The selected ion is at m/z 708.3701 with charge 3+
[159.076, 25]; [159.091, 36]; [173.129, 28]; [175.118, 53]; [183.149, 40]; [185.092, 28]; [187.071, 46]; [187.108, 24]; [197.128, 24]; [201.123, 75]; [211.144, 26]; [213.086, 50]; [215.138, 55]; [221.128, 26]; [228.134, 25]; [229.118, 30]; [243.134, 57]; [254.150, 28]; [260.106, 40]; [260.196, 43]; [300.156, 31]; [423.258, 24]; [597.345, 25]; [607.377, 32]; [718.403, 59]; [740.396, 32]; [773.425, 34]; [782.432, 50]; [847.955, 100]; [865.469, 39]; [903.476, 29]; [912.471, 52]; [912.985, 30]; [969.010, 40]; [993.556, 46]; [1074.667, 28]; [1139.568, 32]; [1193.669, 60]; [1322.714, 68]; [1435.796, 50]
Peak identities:
260.20,y2
423.26,y3
607.38,y5
865.47,y7
993.56,y8
1193.67,y10
597.35,y10^2
1322.71,y11
1435.80,y12
718.40,y12^2
782.43,y13^2
847.96,y14^2
912.47,y15^2
969.01,y16^2
187.07,b2
300.16,b3
773.43,y13-H2O^2
903.48,y15-H2O^2
159.08,a2
173.13,int(SL-CO)
201.12,int(SL)
215.14,int(LE-CO)
229.12,int(DL)
243.13,int(LE)
260.11,int(MQ)
Ranking: {"ADLEMQIESLKEELAYLK": "99%"}
Mods: none; Precursor error: +0.8 ppm; Matched intensity: 70%; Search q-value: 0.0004; Measured neutral mass: 2122.088 Da; Residues whose order the peaks leave open: A1-D2, S9-L10, L14-A15, L17-K18

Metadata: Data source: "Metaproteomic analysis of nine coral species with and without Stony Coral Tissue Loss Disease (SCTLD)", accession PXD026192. Recorded for this sample: organism: Dichocoenia stokesii; material: coral nubbin (tissue with skeleton). Proteolysis was carried out with trypsin. Data were collected on Orbitrap Fusion Lumos.